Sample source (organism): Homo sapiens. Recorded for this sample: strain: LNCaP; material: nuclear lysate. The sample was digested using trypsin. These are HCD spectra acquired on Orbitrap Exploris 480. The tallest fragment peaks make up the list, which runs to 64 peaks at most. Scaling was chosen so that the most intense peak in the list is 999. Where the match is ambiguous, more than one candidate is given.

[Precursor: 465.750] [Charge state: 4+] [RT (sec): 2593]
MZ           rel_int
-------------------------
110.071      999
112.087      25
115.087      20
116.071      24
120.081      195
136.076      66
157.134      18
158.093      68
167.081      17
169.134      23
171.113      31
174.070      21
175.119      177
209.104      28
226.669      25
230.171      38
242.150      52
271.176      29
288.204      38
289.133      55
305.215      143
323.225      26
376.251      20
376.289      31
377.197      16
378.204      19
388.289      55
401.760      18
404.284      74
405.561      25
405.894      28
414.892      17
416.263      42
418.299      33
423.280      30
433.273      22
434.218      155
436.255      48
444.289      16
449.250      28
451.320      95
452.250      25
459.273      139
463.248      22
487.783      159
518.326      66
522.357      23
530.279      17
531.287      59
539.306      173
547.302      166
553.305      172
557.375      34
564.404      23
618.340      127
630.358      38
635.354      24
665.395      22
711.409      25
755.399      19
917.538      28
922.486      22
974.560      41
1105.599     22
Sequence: [TMTpro]-RLVEDGMHALGAMR
ID confidence: near certain
Other contenders: -
Molecular formula: C72[13C]7H135N23[15N]2O22S2; Calculated mass: 1858.9830 Da; Matched intensity: 63%; Cleavages seen: 9 of 13; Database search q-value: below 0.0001; Source protein: Vacuolar fusion protein MON1 homolog B (MON1B, Q7L1V2); Protein positions: 368-381; Measured neutral mass: 1858.971 Da; Order not fixed by the main ion series: R1-E4, A12-M13
Ion assignments: 175.119 y1, 377.197 y3, 434.218 y4, 547.302 y5, 618.340 y6, 755.399 y7, 378.204 y7 2+, 401.760 b4 2+, 917.538 b5, 459.273 b5 2+, 974.560 b6, 487.783 b6 2+, 1105.599 b7, 553.305 b7 2+, 414.892 b8 3+, 158.093 y1-NH3, 289.133 y2-NH3, 530.279 y5-NH3, 557.375 b2-NH3, 171.113 internal-LG, 209.104 internal-HA, 242.150 internal-ALG, 110.071 immonium H, 112.087 immonium R-NH3, 305.215 tag ion